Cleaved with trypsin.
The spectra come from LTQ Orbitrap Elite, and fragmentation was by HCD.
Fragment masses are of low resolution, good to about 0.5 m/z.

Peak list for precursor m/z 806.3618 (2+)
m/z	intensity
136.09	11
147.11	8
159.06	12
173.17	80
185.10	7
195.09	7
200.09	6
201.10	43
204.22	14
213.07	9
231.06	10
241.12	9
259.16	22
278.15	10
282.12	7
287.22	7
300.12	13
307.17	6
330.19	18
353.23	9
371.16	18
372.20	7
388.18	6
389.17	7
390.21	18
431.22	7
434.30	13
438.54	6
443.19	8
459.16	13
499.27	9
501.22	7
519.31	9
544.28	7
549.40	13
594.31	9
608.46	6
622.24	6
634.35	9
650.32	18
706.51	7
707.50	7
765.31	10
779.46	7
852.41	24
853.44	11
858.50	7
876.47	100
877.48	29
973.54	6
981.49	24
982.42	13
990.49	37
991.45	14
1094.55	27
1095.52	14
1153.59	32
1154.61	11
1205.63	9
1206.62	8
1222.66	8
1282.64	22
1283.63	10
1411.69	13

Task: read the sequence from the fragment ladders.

Neutral mass 1610.709 Da (precursor m/z 806.3618, 2+).

Reading the y ions from the C-terminus, with water plus a proton (19.018) as the start:
y1 147.11: +128.09 = K/Q
y3 434.30: +287.19 = a gap, perhaps M + R, or T + W
y4 549.40: +115.10 = D
y5 650.32: +100.92 = T
y6 779.46: +129.14 = E
y7 876.47: +97.01 = P
y8 990.49: +114.02 = N
y9 1153.59: +163.10 = Y
y10 1282.64: +129.05 = E
y11 1411.69: +129.05 = E
Last y -> MH+ (whole peptide): 200.03 = a gap, perhaps A + E, or C + P, or L/I + S, or T + V

b series read N-terminus first; origin at a proton (1.007):
b2 201.10: +200.09 = a gap, perhaps A + E, or C + P, or L/I + S, or T + V
b3 330.19: +129.09 = E
b4 459.16: +128.97 = E
b5 622.24: +163.08 = Y

Sequence with mass gaps: [200.09]EEYNPETD[287.19](K/Q).

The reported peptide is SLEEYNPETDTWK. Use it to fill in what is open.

200.09 Da is SL, whose residues add up to 200.116.
287.19 Da is TW, whose residues add up to 287.127.
Peptide mass: 1610.710 Da (calculated).

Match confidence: 99%
Fragment ions: Y immonium 136.09, y1 147.11, W immonium 159.06, a2 173.17, b2 201.10, b3 330.19, y6(2+) 390.21, a4 431.22, y3 434.30, b4 459.16, y4 549.40, a5 594.31, b5 622.24, y5 650.32, y11(2+) 706.51, y6 779.46, y7-18 858.50, y7 876.47, y7 isotope 877.48, y8-17 973.54, y8 990.49, y8 isotope 991.45, y9 1153.59, y9 isotope 1154.61, y10 1282.64, y10 isotope 1283.63, y11 1411.69